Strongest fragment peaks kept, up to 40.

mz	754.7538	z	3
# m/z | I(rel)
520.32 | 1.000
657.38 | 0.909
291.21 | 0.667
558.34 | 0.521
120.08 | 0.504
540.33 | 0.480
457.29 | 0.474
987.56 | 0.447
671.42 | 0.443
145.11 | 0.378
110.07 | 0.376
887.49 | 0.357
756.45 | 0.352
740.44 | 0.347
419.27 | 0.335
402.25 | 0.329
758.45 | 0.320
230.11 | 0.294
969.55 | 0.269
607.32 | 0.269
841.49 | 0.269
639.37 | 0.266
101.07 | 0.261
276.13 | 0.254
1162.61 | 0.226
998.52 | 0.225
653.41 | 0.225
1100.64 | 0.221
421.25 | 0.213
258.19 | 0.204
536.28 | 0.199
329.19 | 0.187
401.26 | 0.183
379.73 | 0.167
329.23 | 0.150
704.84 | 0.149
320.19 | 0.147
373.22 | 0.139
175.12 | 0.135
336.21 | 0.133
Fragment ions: 101.07 Q immonium; 110.07 H immonium; 120.08 F immonium; 145.11 intact tag; 230.11 internal-QT; 258.19 b1; 276.13 internal-FQ; 291.21 y1; 320.19 y4-H2O++; 329.19 y4++; 329.23 b2; 401.26 y2-H2O; 402.25 y2-NH3; 419.27 y2; 457.29 b3; 520.32 y3; 540.33 b4-H2O; 558.34 b4; 639.37 y4-H2O; 653.41 b5-H2O; 657.38 y4; 671.42 b5; 740.44 b6-H2O; 756.45 y5; 758.45 b6; 841.49 b7-H2O; 887.49 y6; 969.55 b8-H2O; 987.56 b8; 998.52 y7-NH3; 1100.64 b9; 1162.61 y8
Leading candidate: [iTRAQ4plex]-LAQTLSTQLFQMVHTQK[iTRAQ4plex], 99%
PTMs: an iTRAQ 4-plex tag on the N-terminus and an iTRAQ 4-plex tag on K17 | Explained intensity: 89% | Bond coverage: 14 of 16 | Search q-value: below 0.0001 | Observed mass: 2261.240 Da | Residues whose order the peaks leave open: T7-Q8, F10-Q11

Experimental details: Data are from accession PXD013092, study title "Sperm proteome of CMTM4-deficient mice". The biological material was derived from Mus musculus. The sample: material: sperm; itraq mix: Cmtm4 knockout and wild type. The proteins had been digested by trypsin. Mass spectrometer: Q Exactive.